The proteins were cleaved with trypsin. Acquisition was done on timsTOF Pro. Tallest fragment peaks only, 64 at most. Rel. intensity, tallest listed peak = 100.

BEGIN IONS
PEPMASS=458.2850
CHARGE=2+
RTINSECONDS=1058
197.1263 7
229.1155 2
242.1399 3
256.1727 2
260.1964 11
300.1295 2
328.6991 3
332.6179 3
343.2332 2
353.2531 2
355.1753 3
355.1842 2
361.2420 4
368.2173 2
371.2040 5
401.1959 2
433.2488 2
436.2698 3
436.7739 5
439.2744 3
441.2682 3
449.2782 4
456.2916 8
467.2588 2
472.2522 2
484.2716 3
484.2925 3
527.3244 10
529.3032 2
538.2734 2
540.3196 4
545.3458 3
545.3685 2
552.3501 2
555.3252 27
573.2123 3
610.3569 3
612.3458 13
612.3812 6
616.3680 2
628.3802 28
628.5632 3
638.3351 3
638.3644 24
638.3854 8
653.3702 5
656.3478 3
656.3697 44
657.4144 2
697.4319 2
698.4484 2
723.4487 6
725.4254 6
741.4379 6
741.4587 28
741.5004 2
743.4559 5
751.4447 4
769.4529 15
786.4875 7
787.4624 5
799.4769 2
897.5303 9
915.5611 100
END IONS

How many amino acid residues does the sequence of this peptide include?
A total of 8 residues.

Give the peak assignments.
256.1727 -> b2, 260.1964 -> y2, 343.2332 -> y3-H2O, 361.2420 -> y3, 371.2040 -> b3, 449.2782 -> precursor-H2O++, 456.2916 -> a4, 467.2588 -> b4-NH3, 484.2925 -> b4, 545.3685 -> y5, 555.3252 -> b5, 628.3802 -> a6, 638.3644 -> b6-H2O, 656.3697 -> b6, 741.4587 -> a7, 751.4447 -> b7-H2O, 769.4529 -> b7, 799.4769 -> y7-NH3, 915.5611 -> precursor

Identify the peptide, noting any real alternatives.
1) VRDLATLK	very high

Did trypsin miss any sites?
The enzyme failed to cut after R2, giving a count of 1.

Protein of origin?
AcrB-family cation/multidrug efflux pump (CCNA_02809, A0A0H3CBK5), residues 289 to 296; the same sequence is also encoded elsewhere (other genes: 1).